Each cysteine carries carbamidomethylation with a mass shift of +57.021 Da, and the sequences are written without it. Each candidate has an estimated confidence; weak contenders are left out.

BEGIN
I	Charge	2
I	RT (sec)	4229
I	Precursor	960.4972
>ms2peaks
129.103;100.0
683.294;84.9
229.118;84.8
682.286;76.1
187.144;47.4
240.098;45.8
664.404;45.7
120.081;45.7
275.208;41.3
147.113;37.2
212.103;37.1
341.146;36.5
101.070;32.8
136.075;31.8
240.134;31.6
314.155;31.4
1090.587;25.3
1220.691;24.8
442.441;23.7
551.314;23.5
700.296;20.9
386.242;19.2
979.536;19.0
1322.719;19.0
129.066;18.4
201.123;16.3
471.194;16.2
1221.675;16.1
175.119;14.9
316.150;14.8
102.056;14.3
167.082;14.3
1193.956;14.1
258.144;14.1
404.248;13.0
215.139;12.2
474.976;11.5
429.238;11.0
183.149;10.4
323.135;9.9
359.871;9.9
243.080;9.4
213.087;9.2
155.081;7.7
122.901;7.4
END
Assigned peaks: y1 (147.113), y2 (275.208), y3 (404.248), y4 (551.314), y5 (664.404), y8 (979.536), y10 (1220.691), b2 (243.080), b4 (471.194), b6 (700.296), y1-18 (129.103), y3-18 (386.242), y9-17 (1090.587), b6-18 (682.286), a3 (314.155), internal SVE (316.150), internal SVEL (429.238), imm Q (101.070), imm E (102.056), imm F (120.081)
Rank 1: (pyro)-QMVEQTLQSVELFEKK (99%)
Mods: cyclisation to pyroglutamate on the N-terminus | Chemical formula: C85H138N20O28S | Theoretical neutral mass: 1918.9710 Da | Mass error: +4.6 ppm | Matched intensity: 50% | Observed mass: 1918.980 Da

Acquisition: Recorded for this sample: material: cell pellet. The protein sample was treated with trypsin for digestion. The instrument used was Q Exactive.